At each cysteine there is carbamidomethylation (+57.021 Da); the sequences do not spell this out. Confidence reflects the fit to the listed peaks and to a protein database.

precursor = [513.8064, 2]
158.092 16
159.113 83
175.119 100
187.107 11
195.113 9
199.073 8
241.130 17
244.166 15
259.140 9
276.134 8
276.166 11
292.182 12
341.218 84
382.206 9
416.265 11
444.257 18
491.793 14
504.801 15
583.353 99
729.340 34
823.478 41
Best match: SVTRPPLTR, secure, 99%
Formula: C44H79N15O13; Calculated mass: 1025.5982 Da; Error: +0.1 ppm; Explained intensity: 68%; Cleavages seen: 4 of 8; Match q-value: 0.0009; Source protein: Tyrosine--tRNA ligase 2 (tyrS2, Q9I5Q3); Residues the ladder does not order: S1-V2, T3-R4, P5-L7
Labelled peaks: [(175.119, "y1"), (583.353, "y5"), (159.113, "a2"), (823.478, "y7-NH3"), (444.257, "b4"), (158.092, "y1-NH3"), (504.801, "precursor-H2O++"), (292.182, "y5++"), (276.166, "y2"), (187.107, "b2"), (195.113, "PP internal"), (259.140, "y2-NH3")]

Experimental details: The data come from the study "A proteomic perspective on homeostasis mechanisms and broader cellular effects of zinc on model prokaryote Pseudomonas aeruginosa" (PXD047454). Sample species: Pseudomonas aeruginosa PAO1. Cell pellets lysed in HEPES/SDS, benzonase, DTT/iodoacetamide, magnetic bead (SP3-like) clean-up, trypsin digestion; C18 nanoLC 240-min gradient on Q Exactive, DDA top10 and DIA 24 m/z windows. The sample: material: cells; medium: M9 minimal medium; time: 16 h (mid-log phase). Proteins were proteolysed with trypsin. For these measurements the instrument was Q Exactive.